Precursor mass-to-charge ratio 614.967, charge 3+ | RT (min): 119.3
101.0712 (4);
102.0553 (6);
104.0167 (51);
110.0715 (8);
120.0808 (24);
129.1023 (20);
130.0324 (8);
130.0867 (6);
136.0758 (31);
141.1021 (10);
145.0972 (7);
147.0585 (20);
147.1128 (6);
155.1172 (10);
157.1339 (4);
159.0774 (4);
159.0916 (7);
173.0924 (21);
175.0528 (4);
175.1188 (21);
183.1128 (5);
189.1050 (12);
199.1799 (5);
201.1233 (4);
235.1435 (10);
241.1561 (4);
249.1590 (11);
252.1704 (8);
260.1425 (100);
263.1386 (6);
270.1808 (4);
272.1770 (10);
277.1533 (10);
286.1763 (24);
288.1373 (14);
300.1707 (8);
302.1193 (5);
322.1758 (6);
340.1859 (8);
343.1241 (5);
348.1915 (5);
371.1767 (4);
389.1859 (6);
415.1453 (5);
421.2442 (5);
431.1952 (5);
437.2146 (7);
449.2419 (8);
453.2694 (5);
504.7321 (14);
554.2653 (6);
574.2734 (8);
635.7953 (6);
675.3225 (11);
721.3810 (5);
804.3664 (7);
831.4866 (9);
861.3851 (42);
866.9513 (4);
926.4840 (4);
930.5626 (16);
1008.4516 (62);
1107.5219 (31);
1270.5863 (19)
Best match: C(pam)ITALYVFGETHFDR 75%
Neutral mass: 1841.879 Da
Marked peaks: 175.1188 is y1, 437.2146 is y3, 574.2734 is y4, 675.3225 is y5, 804.3664 is y6, 861.3851 is y7, 431.1952 is y7++, 1008.4516 is y8, 504.7321 is y8++, 1107.5219 is y9, 554.2653 is y9++, 1270.5863 is y10, 635.7953 is y10++, 288.1373 is b2, 389.1859 is b3, 371.1767 is b3-H2O, 147.0585 is a1, 260.1425 is a2, 145.0972 is internal TA-CO, 173.0924 is internal TA, 235.1435 is internal YV-CO, 249.1590 is internal LY-CO, 263.1386 is internal YV, 277.1533 is internal LY, 286.1763 is internal ITA, 348.1915 is internal ALY, 449.2419 is internal TALY, 102.0553 is imm E, 110.0715 is imm H, 120.0808 is imm F, 136.0758 is imm Y

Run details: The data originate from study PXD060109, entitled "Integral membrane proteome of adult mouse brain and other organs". Species sampled: Mus musculus. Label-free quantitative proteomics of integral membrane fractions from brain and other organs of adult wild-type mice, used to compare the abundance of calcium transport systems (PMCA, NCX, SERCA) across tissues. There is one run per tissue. Sample details: genotype: wild type; material: skeletal muscle; extract: integral membrane fraction (carbonate-extracted); time: adult. Cleavage enzyme: trypsin.